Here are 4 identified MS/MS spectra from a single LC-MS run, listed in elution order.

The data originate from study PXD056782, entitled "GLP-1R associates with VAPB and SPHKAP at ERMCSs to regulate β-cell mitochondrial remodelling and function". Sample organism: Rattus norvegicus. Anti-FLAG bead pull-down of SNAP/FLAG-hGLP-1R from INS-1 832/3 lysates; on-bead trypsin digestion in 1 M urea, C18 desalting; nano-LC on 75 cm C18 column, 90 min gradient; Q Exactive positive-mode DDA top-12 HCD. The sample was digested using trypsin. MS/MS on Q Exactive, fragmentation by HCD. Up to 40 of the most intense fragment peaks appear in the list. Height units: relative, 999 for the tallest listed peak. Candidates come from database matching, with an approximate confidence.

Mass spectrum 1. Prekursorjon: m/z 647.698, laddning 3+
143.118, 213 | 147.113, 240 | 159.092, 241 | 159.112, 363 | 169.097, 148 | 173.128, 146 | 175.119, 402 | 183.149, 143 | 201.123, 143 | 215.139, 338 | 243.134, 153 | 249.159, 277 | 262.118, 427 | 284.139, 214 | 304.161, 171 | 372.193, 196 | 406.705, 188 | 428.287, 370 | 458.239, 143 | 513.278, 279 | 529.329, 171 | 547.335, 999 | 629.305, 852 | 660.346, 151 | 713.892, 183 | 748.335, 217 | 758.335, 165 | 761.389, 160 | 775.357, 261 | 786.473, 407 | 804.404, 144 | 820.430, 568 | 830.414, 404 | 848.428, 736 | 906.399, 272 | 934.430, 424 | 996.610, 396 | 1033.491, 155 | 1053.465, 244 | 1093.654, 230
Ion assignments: 147.113 y1 | 428.287 y4 | 786.473 y8 | 996.610 y10 | 1093.654 y11 | 547.335 y11 2+ | 513.278 b5 | 660.346 b6 | 761.389 b7 | 848.428 b8 | 372.193 b7-H2O 2+ | 830.414 b8-H2O | 820.430 a8
Assignment: RSPATFTSPPIGTVTPALK
Confidence: 99%
Chemical formula: C88H145N23O26
Source protein: Polymerase delta-interacting protein 3 (Poldip3, A6HT84)

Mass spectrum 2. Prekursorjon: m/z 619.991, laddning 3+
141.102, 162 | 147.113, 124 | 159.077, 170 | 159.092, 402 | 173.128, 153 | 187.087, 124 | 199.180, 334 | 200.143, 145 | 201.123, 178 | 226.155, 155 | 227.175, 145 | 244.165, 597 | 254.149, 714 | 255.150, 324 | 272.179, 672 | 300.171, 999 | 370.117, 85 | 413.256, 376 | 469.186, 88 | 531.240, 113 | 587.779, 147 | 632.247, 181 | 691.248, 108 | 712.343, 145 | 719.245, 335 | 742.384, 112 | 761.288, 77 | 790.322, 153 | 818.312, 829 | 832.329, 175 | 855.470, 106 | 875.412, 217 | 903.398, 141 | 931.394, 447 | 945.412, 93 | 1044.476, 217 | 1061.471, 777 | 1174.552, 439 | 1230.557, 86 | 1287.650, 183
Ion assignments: 147.113 y1 | 244.165 y2 | 712.343 y6 | 875.412 y7 | 1061.471 y9 | 531.240 y9 2+ | 1174.552 y10 | 587.779 y10 2+ | 1287.650 y11 | 159.077 b2 | 226.155 y2-H2O | 254.149 b3-H2O | 370.117 internal-CEH | 413.256 internal-ILW | 469.186 internal-CEHV | 159.092 immonium W
Assignment: ASILWLIGEYCEHVPK
Confidence: 99%
Chemical formula: C87H132N20O23S
Source protein: AP-3 complex subunit beta (Ap3b2, A0ABK0LE23)

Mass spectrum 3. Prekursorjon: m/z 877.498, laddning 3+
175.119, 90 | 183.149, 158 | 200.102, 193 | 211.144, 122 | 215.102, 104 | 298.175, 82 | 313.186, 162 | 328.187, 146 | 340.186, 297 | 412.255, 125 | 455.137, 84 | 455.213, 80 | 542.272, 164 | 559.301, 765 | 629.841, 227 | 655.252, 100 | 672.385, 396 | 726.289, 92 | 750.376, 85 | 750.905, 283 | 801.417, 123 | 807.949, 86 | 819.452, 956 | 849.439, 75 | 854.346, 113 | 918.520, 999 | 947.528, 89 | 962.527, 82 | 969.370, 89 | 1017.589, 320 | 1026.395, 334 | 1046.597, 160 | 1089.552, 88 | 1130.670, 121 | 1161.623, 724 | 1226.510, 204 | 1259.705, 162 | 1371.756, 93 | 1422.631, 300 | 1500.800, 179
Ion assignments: 175.119 y1 | 559.301 y5 | 672.385 y6 | 819.452 y7 | 918.520 y8 | 1017.589 y9 | 1130.670 y10 | 1259.705 y11 | 200.102 b2 | 313.186 b3 | 412.255 b4 | 947.528 b9 | 1046.597 b10 | 1161.623 b11 | 629.841 b12 2+ | 1371.756 b13 | 1500.800 b14 | 750.905 b14 2+ | 542.272 y5-NH3 | 183.149 internal-PI-CO | 211.144 internal-PI | 215.102 internal-DV | 340.186 internal-PIE | 455.213 internal-DPIE
Assignment: AQLVVIAHDVDPIELVVFLPALCR
Confidence: 99%
Chemical formula: C122H200N30O32S

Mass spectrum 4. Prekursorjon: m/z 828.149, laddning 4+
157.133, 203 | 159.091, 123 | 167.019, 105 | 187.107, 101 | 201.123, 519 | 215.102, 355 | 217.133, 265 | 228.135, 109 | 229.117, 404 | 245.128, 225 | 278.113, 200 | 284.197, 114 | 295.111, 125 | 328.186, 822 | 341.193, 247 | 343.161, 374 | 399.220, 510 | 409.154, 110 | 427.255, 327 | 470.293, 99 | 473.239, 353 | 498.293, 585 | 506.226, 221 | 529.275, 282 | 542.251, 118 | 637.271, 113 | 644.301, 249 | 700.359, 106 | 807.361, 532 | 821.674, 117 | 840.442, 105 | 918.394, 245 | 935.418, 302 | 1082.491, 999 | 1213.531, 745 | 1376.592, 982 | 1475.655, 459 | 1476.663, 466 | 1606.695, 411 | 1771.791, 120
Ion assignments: 341.193 y3 | 529.275 y5 | 644.301 y6 | 807.361 y7 | 935.418 y8 | 1082.491 y9 | 1213.531 y10 | 1376.592 y11 | 1475.655 y12 | 1606.695 y13 | 215.102 b2 | 328.186 b3 | 427.255 b4 | 498.293 b5 | 840.442 b8 | 918.394 y8-NH3 | 187.107 a2 | 201.123 internal-DI-CO | 217.133 internal-PF-CO | 228.135 internal-IN | 229.117 internal-DI | 245.128 internal-PF | 278.113 internal-NY | 284.197 internal-IVA | 295.111 internal-YM | 343.161 internal-IND | 399.220 internal-DIVA | 409.154 internal-NYM | 473.239 internal-DPFI | 506.226 internal-DLNY | 1476.663 y12 13C
Assignment: VDIVAINDPFIDLNYMVYMFQYDSTHGK picked at isotope +1
Confidence: 85%
Chemical formula: C152H222N34O45S2